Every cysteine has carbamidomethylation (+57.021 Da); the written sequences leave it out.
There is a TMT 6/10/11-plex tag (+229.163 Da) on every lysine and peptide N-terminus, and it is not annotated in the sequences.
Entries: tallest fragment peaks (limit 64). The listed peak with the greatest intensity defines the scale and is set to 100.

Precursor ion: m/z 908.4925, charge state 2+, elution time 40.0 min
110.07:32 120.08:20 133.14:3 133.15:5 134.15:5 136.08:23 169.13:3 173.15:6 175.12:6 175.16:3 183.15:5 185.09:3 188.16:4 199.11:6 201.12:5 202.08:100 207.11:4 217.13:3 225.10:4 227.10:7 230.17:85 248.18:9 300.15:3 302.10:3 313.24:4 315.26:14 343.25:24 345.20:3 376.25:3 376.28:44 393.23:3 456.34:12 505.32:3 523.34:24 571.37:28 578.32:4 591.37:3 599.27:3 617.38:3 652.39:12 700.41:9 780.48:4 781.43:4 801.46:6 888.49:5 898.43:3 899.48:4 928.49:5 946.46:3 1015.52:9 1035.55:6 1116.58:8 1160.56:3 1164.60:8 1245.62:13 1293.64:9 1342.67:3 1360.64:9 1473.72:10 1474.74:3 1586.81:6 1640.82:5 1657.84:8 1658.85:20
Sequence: ILDETSFEEFK
Confidence in the match: 0.99
Modifications: only the fixed ones; Calculated monoisotopic mass: 1814.9708 Da; Bonds covered: 10 of 10; Measured neutral mass: 1814.970 Da; Order taken from the database: none
Interpreted peaks: 230.17 cleaved tag, 376.28 y1, 571.37 b3, 523.34 y2, 343.25 b1, 120.08 F immonium, 315.26 a1, 1245.62 y8, 456.34 b2, 652.39 y3, 1473.72 y10, 1293.64 b9, 1015.52 y6, 700.41 b4, 1360.64 y9, 1116.58 y7, 1164.60 b8, 801.46 b5, 1035.55 b7, 928.49 y5, 888.49 b6, 781.43 y4

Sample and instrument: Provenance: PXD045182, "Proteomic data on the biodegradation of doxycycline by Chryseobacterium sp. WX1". Sample: Chryseobacterium sp. P567. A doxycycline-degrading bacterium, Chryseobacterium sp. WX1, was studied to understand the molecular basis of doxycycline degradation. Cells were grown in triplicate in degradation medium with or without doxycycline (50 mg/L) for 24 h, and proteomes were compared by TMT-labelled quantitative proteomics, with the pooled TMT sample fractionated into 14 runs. The sample: strain: WX1; material: cells; time: 24 h; medium: doxycycline degradation medium. The digestion used trypsin. The spectra come from Orbitrap Exploris 480, and fragmentation was by HCD.